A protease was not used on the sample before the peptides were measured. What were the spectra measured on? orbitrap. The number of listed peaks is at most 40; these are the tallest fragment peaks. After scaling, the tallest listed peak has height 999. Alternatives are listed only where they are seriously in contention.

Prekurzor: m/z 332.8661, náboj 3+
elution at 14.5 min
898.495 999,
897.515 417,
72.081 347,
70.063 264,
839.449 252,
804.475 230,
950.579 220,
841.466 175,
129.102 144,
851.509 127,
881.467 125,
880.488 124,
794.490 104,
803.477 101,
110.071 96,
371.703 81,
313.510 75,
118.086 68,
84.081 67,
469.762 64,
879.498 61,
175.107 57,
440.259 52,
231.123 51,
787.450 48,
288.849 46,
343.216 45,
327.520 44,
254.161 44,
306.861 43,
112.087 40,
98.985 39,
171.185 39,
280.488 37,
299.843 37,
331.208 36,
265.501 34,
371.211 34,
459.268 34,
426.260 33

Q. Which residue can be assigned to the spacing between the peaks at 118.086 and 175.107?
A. It works out to 57.021, which fits glycine (G) (residue mass 57.021).

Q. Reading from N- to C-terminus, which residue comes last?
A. The residue is valine (V).

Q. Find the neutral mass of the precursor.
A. The expression (m/z − 1.00728) × 3 evaluates to 995.576 Da.

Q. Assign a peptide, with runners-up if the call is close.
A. RPFRKHGV - near certain, 99%

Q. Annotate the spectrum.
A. imm(P) at 70.06; imm(V) at 72.08; imm(K-NH3) at 84.08; imm(H) at 110.07; imm(R-NH3) at 112.09; y(1) at 118.09; y(2) at 175.11; b(2) at 254.16; b(5)^2+ at 343.22; y(4) at 440.26; b(6)-H2O at 804.48; a(7) at 851.51; b(7) at 879.50

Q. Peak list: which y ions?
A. y1, y2 and y4.

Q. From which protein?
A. Large ribosomal subunit protein eL21 (RPL21, P46778), residues 17 to 24.

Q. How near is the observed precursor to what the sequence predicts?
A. The m/z should be 332.8665 in theory, so the error is -1.2 ppm.

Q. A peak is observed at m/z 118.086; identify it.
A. Ion y(1) is the peak at m/z 118.086: the last residue (V), charge 1+.